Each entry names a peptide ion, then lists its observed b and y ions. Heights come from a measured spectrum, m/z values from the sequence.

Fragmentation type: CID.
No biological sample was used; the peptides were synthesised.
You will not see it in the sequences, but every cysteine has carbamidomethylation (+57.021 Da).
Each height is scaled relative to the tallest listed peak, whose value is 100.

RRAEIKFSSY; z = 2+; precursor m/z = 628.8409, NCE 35
  182.081 4 "y1"
  269.113 14 "y2"
  313.210 10 "b2"
  313.690 3 "b5++"
  316.158 1 "y5++"
  356.145 4 "y3"
  377.738 38 "b6++"
  384.247 12 "b3"
  437.221 8 "y7++"
  451.272 18 "b7++"
  472.740 12 "y8++"
  494.788 22 "b8++"
  503.214 25 "y4"
  513.289 100 "b4"
  538.304 83 "b9++"
  550.790 7 "y9++"
  631.309 1 "y5"
  744.393 27 "y6"
  754.468 13 "b6"
  873.435 3 "y7"
  901.537 3 "b7"
  944.472 10 "y8"
  1075.601 2 "b9"
  1100.573 4 "y9"

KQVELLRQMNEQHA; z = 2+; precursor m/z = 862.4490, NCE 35
  355.172 2 "y3"
  484.215 2 "y4"
  485.272 2 "b4"
  598.356 8 "b5"
  620.317 1 "y10++"
  684.838 2 "y11++"
  685.366 2 "b11++"
  711.440 5 "b6"
  729.298 5 "y6"
  734.372 7 "y12++"
  749.396 13 "b12++"
  798.402 21 "y13++"
  817.925 100 "b13++"
  867.541 3 "b7"

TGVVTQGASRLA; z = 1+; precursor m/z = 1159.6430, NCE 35
  359.240 2 "y3"
  446.272 2 "y4"
  458.261 1 "b5"
  517.309 2 "y5"
  574.331 9 "y6"
  586.320 4 "b6"
  643.341 3 "b7"
  702.389 8 "y7"
  714.378 7 "b8"
  801.410 3 "b9"
  803.437 6 "y8"
  902.505 5 "y9"
  957.511 100 "b10"
  1070.595 41 "b11"

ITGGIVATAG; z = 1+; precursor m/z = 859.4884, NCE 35
  329.182 3 "b4"
  418.230 4 "y5"
  442.266 4 "b5"
  531.314 1 "y6"
  541.334 16 "b6"
  588.335 2 "y7"
  612.372 30 "b7"
  645.357 4 "y8"
  713.419 21 "b8"
  784.456 100 "b9"

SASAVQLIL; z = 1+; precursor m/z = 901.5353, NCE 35
  416.214 2 "b5"
  486.329 3 "y4"
  544.273 4 "b6"
  585.397 1 "y5"
  656.434 3 "y6"
  657.357 33 "b7"
  743.466 2 "y7"
  770.441 100 "b8"
  814.503 3 "y8"

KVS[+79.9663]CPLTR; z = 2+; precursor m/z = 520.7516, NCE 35
  175.119 14 "y1"
  228.171 30 "b2"
  243.655 1 "y4++"
  276.167 12 "y2"
  323.671 1 "y5++"
  383.172 2 "b6++"
  389.251 3 "y3"
  395.169 15 "b3"
  407.170 3 "y6++"
  433.696 5 "b7++"
  456.704 28 "y7++"
  486.303 72 "y4"
  555.200 8 "b4"
  646.334 100 "y5"
  652.252 1 "b5"
  765.336 5 "b6"
  813.332 31 "y6"
  866.384 8 "b7"
  912.401 7 "y7"

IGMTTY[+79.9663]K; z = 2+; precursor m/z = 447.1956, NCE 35
  147.113 7 "y1"
  171.113 19 "b2"
  302.153 13 "b3"
  362.143 53 "y5++"
  390.142 31 "y2"
  403.201 16 "b4"
  491.190 41 "y3"
  504.249 4 "b5"
  592.238 100 "y4"
  723.278 56 "y5"
  747.278 35 "b6"
  780.300 96 "y6"

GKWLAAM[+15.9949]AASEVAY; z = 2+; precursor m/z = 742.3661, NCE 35
  253.118 12 "y2"
  352.187 4 "y3"
  372.203 3 "b3"
  458.739 7 "b9++"
  481.229 4 "y4"
  485.287 20 "b4"
  502.255 2 "b10++"
  556.324 28 "b5"
  566.776 11 "b11++"
  568.261 10 "y5"
  616.311 50 "b12++"
  627.361 31 "b6"
  639.298 6 "y6"
  651.829 100 "b13++"
  710.336 25 "y7"
  713.855 2 "y13++"
  774.397 17 "b7"
  845.434 14 "b8"
  857.371 11 "y8"
  916.471 27 "b9"
  928.408 16 "y9"
  999.445 13 "y10"
  1003.503 18 "b10"
  1112.529 3 "y11"
  1132.546 19 "b11"
  1231.614 43 "b12"
  1298.609 4 "y12"
  1302.651 7 "b13"

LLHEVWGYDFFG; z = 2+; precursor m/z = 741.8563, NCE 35
  223.108 8 "y2"
  364.234 3 "b3"
  370.176 5 "y3"
  389.716 3 "b6++"
  485.203 7 "y4"
  493.277 3 "b4"
  499.758 2 "b8++"
  557.272 9 "b9++"
  592.345 20 "b5"
  628.772 4 "y10++"
  630.806 33 "b10++"
  648.266 6 "y5"
  685.314 7 "y11++"
  704.340 100 "b11++"
  705.288 17 "y6"
  778.425 22 "b6"
  835.446 8 "b7"
  891.367 21 "y7"
  990.436 3 "y8"
  998.509 35 "b8"
  1113.536 20 "b9"
  1119.478 3 "y9"
  1256.537 1 "y10"
  1260.605 47 "b10"

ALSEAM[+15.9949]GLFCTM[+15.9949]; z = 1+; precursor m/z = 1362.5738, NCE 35
  401.203 2 "b4"
  427.132 10 "y3"
  472.240 9 "b5"
  574.200 29 "y4"
  619.276 8 "b6"
  676.297 10 "b7"
  687.284 11 "y5"
  744.305 55 "y6"
  789.381 73 "b8"
  891.341 66 "y7"
  936.450 100 "b9"
  962.378 54 "y8"
  1091.421 15 "y9"
  1096.480 56 "b10"
  1178.453 61 "y10"
  1197.528 62 "b11"
  1291.537 1 "y11"